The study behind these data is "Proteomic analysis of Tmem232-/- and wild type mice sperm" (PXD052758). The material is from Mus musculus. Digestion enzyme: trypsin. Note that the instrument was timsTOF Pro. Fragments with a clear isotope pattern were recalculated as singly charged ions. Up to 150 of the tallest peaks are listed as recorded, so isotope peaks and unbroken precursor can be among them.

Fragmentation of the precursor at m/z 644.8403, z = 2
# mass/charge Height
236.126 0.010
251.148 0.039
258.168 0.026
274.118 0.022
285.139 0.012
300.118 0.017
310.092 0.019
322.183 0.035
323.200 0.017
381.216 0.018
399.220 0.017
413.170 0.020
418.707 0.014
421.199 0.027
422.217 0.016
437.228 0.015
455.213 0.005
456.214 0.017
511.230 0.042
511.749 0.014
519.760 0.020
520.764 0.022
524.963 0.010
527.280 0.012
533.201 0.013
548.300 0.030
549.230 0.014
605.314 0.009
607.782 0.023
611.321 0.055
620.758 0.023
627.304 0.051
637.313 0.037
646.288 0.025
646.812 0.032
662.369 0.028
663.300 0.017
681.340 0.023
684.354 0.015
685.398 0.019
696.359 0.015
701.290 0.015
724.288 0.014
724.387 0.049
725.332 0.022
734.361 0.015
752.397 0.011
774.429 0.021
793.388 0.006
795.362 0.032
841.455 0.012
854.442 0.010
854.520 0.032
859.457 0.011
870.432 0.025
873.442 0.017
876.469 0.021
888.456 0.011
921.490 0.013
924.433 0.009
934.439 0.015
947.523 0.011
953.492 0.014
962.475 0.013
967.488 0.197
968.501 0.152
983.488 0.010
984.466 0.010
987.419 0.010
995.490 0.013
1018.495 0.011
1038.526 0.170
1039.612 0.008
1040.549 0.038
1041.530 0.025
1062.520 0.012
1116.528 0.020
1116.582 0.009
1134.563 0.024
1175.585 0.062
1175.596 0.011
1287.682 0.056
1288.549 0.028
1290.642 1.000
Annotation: y5+ = 684.354, y6+ +W = 870.432, y7+ +P = 967.488, y8+ +A = 1038.526, y8++ = 519.760, y9+ +H = 1175.585, b2+ +IH = 251.148, b3+ +A = 322.183, b5+ +PW = 605.314, b7+ +HV = 841.455
Leading candidate: IHAPWHVLC[+57.0215]R (confidence 99%)
Modified residues: carbamidomethylation on C9; Molecular formula: C59H89N19O12S; Precursor mass error: +0.1 ppm; Cleavages seen: 6 of 9; Organism: Mus musculus; Observed mass: 1287.666 Da